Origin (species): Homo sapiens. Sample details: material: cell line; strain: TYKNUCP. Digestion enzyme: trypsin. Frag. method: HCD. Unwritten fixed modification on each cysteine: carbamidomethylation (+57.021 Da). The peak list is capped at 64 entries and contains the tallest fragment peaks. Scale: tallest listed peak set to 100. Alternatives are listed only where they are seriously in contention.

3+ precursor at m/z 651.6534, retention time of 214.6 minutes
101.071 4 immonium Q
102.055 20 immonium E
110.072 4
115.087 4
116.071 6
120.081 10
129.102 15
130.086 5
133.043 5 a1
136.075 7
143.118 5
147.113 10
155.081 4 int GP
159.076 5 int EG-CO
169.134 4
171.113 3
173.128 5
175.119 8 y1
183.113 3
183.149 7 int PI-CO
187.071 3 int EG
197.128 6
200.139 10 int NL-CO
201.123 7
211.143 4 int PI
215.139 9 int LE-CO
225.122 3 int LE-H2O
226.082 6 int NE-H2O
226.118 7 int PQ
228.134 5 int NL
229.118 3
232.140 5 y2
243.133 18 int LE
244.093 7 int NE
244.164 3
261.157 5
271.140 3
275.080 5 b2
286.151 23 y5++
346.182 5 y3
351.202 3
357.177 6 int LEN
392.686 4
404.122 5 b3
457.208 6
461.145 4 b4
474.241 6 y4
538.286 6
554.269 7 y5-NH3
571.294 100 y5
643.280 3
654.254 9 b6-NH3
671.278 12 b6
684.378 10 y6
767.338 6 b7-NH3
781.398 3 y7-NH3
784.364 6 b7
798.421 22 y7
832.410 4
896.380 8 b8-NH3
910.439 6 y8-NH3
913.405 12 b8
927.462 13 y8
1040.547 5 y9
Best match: CNEGPILELENLPQNGR
Confidence: confident, 99%
Error: -1.9 ppm | Matched intensity: 75% | Backbone bonds with an ion: 14 of 16 | From protein: Urokinase plasminogen activator surface receptor (PLAUR, Q03405) | Protein's organism: Homo sapiens | Observed mass: 1951.938 Da | Order not shown by the fragments: C1-N2, P5-I6